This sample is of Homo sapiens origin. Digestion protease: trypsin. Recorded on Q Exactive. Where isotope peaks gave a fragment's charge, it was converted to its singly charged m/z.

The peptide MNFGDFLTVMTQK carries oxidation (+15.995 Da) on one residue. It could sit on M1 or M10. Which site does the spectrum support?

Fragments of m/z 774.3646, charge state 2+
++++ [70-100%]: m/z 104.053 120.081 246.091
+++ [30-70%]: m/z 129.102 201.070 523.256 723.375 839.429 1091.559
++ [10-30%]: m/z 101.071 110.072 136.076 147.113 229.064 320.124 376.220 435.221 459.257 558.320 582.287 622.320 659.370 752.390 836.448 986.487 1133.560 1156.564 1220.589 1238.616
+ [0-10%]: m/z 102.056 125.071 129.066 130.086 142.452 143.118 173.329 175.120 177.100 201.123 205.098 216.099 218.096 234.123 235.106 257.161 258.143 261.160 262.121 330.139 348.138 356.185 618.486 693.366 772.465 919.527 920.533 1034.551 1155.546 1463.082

MNFGDFLTVM[Oxidation]TQK, modified at M10. What is seen for b2 at 246.091, y4 at 523.256 and y6 at 723.375 fits M10 and does not fit M1.

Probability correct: 99%
Fragment annotation:
mz,ion
101.07,imm(Q)
104.05,imm(M)
120.08,imm(F)
129.10,y1-H2O
130.09,y1-NH3
147.11,y1
177.10,int FG-CO
201.12,int TV
205.10,int FG
218.10,a2
229.06,b2-NH3
234.12,int NF-CO
246.09,b2
257.16,y2-H2O
258.14,y2-NH3
261.16,int FL
262.12,int NF
320.12,int FGD
376.22,y3
459.26,y4-CH4SO
523.26,y4
622.32,y5
659.37,y6-CH4SO
723.38,y6
836.45,y7
919.53,y8-CH4SO
1034.55,y9-CH4SO